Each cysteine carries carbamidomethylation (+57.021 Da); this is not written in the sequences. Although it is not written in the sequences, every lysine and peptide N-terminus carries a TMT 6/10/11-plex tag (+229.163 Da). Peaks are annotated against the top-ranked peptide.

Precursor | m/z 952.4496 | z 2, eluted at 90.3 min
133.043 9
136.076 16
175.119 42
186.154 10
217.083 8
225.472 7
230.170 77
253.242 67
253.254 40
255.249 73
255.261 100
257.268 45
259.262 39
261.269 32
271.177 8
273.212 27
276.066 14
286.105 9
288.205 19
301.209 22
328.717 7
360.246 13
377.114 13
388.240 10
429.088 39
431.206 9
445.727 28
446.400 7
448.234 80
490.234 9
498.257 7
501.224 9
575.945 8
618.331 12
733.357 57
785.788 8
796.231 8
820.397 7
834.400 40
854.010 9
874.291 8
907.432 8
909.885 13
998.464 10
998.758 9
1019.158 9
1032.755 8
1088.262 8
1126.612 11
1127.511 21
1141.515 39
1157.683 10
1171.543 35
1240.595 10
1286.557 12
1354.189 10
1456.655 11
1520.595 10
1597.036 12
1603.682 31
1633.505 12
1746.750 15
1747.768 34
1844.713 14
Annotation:
- 175.12: y1 +R
- 288.21: y2 +I
- 448.23: y3 +C
- 820.40: y7
- 907.43: y8 +S
- 1171.54: y10 +TY
- 1286.56: y11 +D
- 1603.68: y14 +STE
- 301.21: b1 +A
- 388.24: b2 +S
- 618.33: b4 +TE
- 733.36: b5 +D
- 834.40: b6 +T
- 1141.52: b9 +YSG
- 1240.60: b10 +V
- 1456.66: b12 +TD
- 271.18: y2-NH3
- 431.21: y3-NH3
- 273.21: a1
- 360.25: a2
- 377.11: internal-TDC
- 133.04: imm(C(cam))
- 136.08: imm(Y)
- 230.17: tag ion
Top hit: ASTEDTYSGVTDCIR (confidence 0.99)
Calculated mass: 1902.8832 Da
Explained intensity: 43%
Bonds covered: 12 of 14
From protein: Mitochondrial glutamate carrier 1 (A0A3Q2CF16)
Residues: 248-262
Protein's organism: Cyprinodon variegatus
Precursor neutral mass: 1902.885 Da
Order not shown by the fragments: T3-E4, T11-D12

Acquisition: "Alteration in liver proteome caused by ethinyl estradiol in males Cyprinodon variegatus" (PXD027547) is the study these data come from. This one is from Cyprinodon variegatus. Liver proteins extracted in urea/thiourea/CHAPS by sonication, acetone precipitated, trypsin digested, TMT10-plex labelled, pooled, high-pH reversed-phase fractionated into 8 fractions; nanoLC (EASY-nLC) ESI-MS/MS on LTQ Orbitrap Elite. Recorded for this sample: run type: fraction series; material: liver; sex: male; TMT mix: 5 ethinyl estradiol 100 ng/L pools and 5 solvent control (DMSO) pools; time: 7 days exposure. The proteins were cleaved with trypsin. Recorded on LTQ Orbitrap Elite.